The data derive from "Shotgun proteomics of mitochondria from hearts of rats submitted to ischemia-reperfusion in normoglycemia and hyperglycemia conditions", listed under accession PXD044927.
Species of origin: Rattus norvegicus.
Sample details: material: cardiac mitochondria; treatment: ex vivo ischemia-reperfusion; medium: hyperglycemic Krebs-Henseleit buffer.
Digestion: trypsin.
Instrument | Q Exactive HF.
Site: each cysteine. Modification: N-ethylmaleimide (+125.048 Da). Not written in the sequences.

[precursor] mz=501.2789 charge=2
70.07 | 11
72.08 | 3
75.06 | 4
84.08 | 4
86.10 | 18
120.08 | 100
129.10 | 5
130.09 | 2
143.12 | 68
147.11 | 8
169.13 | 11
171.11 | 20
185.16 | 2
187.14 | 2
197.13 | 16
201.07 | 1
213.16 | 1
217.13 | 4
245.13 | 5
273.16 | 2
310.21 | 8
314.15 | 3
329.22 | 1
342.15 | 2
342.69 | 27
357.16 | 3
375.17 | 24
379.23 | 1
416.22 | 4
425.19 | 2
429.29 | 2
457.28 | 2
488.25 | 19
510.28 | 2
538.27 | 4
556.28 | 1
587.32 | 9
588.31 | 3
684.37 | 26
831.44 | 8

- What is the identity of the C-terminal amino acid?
  The residue is lysine (K).

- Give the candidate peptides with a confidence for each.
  {"GIFPVLCK": "firm, 99%"}

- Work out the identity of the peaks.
  147.11: y1+ +K; 375.17: y2+ +C; 488.25: y3+ +L; 587.32: y4+ +V; 684.37: y5+ +P; 342.69: y5++; 831.44: y6+ +F; 416.22: y6++; 171.11: b2+ +GI; 129.10: y1-H2O+; 130.09: y1-NH3+; 357.16: y2-H2O+; 143.12: a2+; 169.13: int PV-CO; 185.16: int VL-CO; 197.13: int PV; 213.16: int VL; 217.13: int FP-CO; 245.13: int FP; 310.21: int PVL; 314.15: int LC-CO; 342.15: int LC; 457.28: int IFPV; 538.27: int PVLC; 70.07: imm(P); 72.08: imm(V); 84.08: imm(K-NH3); 86.10: imm(L/I); 120.08: imm(F)

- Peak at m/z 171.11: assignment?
  m/z: 171.11 | Ion: b2+ | Description: the first 2 residues (GI), charge 1+

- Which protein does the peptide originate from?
  Pyruvate kinase PKM (Pkm, P11980), residues 468 to 475; the same sequence is also encoded elsewhere (other genes: 3).

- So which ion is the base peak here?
  The signal at m/z 120.08 is annotated imm(F): the immonium ion of phenylalanine.

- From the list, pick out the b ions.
  b2.